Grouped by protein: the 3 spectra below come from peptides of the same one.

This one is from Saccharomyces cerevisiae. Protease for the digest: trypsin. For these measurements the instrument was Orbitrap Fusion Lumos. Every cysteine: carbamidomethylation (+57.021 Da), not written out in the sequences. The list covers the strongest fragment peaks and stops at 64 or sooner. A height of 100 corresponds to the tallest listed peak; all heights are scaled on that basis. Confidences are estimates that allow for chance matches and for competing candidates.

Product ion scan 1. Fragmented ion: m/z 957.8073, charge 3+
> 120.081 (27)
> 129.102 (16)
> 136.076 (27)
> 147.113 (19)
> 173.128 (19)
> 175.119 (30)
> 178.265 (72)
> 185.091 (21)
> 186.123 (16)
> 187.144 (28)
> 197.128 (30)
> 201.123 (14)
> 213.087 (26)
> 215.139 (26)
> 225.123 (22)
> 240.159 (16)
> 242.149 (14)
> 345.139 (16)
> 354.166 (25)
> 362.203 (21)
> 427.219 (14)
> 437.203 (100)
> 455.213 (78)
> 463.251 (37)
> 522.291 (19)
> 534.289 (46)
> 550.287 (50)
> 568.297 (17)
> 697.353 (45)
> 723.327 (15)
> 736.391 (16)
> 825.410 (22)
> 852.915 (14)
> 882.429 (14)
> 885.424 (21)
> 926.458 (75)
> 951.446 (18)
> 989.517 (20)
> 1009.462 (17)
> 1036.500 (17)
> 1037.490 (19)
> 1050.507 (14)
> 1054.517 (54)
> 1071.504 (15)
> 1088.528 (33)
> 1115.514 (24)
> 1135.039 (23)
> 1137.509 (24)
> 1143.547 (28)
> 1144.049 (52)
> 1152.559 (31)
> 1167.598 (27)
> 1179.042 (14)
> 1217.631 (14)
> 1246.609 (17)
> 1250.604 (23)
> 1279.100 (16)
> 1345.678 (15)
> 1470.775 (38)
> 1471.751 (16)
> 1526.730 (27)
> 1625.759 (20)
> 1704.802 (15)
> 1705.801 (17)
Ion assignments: 147.11 -> y1 +K, 362.20 -> y3 +SQ, 463.25 -> y4 +T, 534.29 -> y5 +A, 697.35 -> y6 +Y, 825.41 -> y7 +Q, 926.46 -> y8 +T, 1054.52 -> y9 +Q, 1167.60 -> y10 +L, 1526.73 -> y13 +TEE, 1088.53 -> y19(2+), 1152.56 -> y20(2+) +Q, 225.12 -> b2 +(-17.03)-QI, 354.17 -> b3 +E, 455.21 -> b4 +T, 568.30 -> b5 +I, 1246.61 -> b11, 1345.68 -> b12 +V, 1704.80 -> b15 +TEE, 852.92 -> b15(2+), 129.10 -> y1-18, 1036.50 -> y9-18, 1037.49 -> y9-17, 1143.55 -> y20-18(2+), 1144.05 -> y20-17(2+), 437.20 -> b4-18, 550.29 -> b5-18, 197.13 -> a2, 427.22 -> a4, 173.13 -> internal VT-28, 187.14 -> internal TI-28, 201.12 -> internal VT, 215.14 -> internal TI, 242.15 -> internal IQ, 136.08 -> Imm-Y, 1705.80 -> b15+i
Candidate sequences:
1) (-17.03)-QIETIQADLNHVTEELQTQYATSQK | very strong

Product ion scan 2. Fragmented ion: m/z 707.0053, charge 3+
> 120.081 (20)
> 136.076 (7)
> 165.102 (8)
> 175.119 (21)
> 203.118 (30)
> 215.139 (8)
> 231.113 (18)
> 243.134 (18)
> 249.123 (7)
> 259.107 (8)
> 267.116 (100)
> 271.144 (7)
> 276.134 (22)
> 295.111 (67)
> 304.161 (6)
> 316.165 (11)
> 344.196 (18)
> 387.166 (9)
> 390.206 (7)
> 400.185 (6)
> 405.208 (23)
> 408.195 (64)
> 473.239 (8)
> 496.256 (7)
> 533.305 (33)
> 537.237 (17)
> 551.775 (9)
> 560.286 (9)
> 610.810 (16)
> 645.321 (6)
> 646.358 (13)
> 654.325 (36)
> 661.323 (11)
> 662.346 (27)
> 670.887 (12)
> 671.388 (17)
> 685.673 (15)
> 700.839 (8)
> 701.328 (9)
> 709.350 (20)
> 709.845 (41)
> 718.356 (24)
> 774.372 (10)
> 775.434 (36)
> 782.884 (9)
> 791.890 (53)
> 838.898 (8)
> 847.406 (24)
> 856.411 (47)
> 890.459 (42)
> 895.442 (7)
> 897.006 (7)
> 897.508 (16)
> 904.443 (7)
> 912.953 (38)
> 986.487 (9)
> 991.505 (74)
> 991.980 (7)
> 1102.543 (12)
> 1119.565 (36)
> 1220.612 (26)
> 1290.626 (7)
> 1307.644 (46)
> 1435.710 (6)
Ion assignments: 175.12 -> y1 +R, 304.16 -> y2 +E, 405.21 -> y3 +T, 533.31 -> y4 +K, 662.35 -> y5 +E, 775.43 -> y6 +L, 890.46 -> y7 +D, 991.51 -> y8 +T, 496.26 -> y8(2+), 1119.57 -> y9 +Q, 560.29 -> y9(2+), 1220.61 -> y10 +T, 610.81 -> y10(2+), 1307.64 -> y11 +S, 654.33 -> y11(2+), 1435.71 -> y12 +Q, 718.36 -> y12(2+), 791.89 -> y13(2+) +F, 856.41 -> y14(2+) +E, 912.95 -> y15(2+) +L, 986.49 -> y16(2+) +F, 295.11 -> b2 +M(+15.99)F, 408.20 -> b3 +L, 537.24 -> b4 +E, 645.32 -> y5-17, 1102.54 -> y9-17, 551.78 -> y9-17(2+), 1290.63 -> y11-17, 709.35 -> y12-18(2+), 709.85 -> y12-17(2+), 782.88 -> y13-18(2+), 847.41 -> y14-18(2+), 904.44 -> y15-17(2+), 231.11 -> b2-64, 344.20 -> b3-64, 473.24 -> b4-64, 267.12 -> a2, 685.67 -> parent-64(3+), 701.33 -> parent-17(3+), 215.14 -> internal LE-28, 243.13 -> internal LE, 276.13 -> internal FQ, 120.08 -> Imm-F
Candidate sequences:
1) M(+15.99)FLEFQSTQTDLEKTER | very strong

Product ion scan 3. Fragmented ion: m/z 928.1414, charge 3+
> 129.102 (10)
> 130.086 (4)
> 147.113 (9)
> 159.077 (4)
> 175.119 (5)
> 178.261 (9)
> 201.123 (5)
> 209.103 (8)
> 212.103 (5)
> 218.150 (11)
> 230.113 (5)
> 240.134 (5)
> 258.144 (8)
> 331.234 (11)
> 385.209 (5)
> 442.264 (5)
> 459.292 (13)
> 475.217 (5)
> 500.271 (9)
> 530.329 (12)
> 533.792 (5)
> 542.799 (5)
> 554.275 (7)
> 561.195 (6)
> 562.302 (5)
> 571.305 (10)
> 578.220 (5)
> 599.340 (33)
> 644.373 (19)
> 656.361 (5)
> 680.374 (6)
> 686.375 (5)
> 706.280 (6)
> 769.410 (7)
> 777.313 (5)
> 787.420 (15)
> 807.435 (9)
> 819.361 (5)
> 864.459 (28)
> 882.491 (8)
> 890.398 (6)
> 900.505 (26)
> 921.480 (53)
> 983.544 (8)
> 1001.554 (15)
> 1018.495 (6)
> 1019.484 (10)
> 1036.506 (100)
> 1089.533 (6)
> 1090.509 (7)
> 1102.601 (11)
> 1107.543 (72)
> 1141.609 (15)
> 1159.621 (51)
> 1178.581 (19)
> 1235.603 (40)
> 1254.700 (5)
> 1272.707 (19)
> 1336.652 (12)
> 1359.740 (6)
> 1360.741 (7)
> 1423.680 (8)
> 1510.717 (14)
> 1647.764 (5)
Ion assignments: 147.11 -> y1 +K, 218.15 -> y2 +A, 331.23 -> y3 +L, 459.29 -> y4 +Q, 530.33 -> y5 +A, 644.37 -> y6 +N, 807.44 -> y7 +Y, 864.46 -> y8 +G, 921.48 -> y9 +G, 1036.51 -> y10 +D, 1107.54 -> y11 +A, 554.28 -> y11(2+), 1178.58 -> y12 +A, 1235.60 -> y13 +G, 1336.65 -> y14 +T, 1423.68 -> y15 +S, 1510.72 -> y16 +S, 258.14 -> b2 +KE, 500.27 -> b4 +EL, 599.34 -> b5 +V, 686.38 -> b6 +S, 787.42 -> b7 +T, 900.51 -> b8 +L, 1001.55 -> b9 +T, 1102.60 -> b10 +T, 1159.62 -> b11 +G, 1272.71 -> b12 +I, 1359.74 -> b13 +S, 680.37 -> b13(2+), 129.10 -> y1-18, 130.09 -> y1-17, 201.12 -> y2-17, 442.26 -> y4-17, 1018.50 -> y10-18, 1019.48 -> y10-17, 1089.53 -> y11-18, 1090.51 -> y11-17, 240.13 -> b2-18, 769.41 -> b7-18, 385.21 -> b7-18(2+), 882.49 -> b8-18, 983.54 -> b9-18, 542.80 -> b10-18(2+), 1141.61 -> b11-18, 571.31 -> b11-18(2+), 1254.70 -> b12-18, 159.08 -> internal TG, 212.10 -> internal TGA-18, 230.11 -> internal TGA, 1360.74 -> b13+i
Candidate sequences:
1) KEELVSTLTTGISSTGAADGGYNAQLAK | very strong

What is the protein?
Structural maintenance of chromosomes protein 2 (SMC2, P38989).

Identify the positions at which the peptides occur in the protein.
MFLEFQSTQTDLEKTER (216-232), KEELVSTLTTGISSTGAADGGYNAQLAK (378-405), QIETIQADLNHVTEELQTQYATSQK (689-713).

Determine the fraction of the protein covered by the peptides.
Together they cover 70 out of 1170 residues (6%).